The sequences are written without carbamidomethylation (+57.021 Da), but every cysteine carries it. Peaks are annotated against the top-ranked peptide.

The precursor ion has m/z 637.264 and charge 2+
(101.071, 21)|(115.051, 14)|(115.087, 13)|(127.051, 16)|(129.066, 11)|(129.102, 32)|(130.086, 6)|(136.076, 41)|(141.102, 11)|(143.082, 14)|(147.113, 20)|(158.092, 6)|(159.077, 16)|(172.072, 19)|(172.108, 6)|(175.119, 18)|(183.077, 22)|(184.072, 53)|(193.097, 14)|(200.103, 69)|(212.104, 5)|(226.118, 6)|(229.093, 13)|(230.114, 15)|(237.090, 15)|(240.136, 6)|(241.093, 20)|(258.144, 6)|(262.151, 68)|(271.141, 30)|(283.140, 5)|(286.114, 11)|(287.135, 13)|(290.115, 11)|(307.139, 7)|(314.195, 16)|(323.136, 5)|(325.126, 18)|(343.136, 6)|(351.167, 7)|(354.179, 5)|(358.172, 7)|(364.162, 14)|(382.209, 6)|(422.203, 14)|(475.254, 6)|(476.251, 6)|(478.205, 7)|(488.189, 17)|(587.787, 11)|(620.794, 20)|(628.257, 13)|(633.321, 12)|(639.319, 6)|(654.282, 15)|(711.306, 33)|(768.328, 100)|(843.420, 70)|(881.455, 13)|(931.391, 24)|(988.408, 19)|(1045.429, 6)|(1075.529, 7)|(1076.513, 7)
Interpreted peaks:
  175.119 y1 +R
  262.151 y2 +S
  654.282 y6
  711.306 y7 +G
  768.328 y8 +G
  931.391 y9 +Y
  988.408 y10 +G
  1045.429 y11 +G
  115.051 b2 +GG
  172.072 b3 +G
  229.093 b4 +G
  286.114 b5 +G
  343.136 b6 +G
  158.092 y1-NH3
  325.126 b6-H2O
  488.189 b7-H2O
  628.257 p-H2O++
  136.076 immonium Y
Candidate: GGGGGGYGGGGYDSR
Probability correct: 99%
Theoretical neutral mass: 1272.5119 Da
Intensity explained: 38%
Bond coverage: 10 of 14
Precursor neutral mass: 1272.513 Da

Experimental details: Source organism: Chlorella vulgaris. Sample conditions: material: whole cells; treatment: spark discharge; extract: pellet; time: directly processed. Proteins were proteolysed with trypsin. Tandem mass spectra were obtained on Q Exactive by means of HCD fragmentation.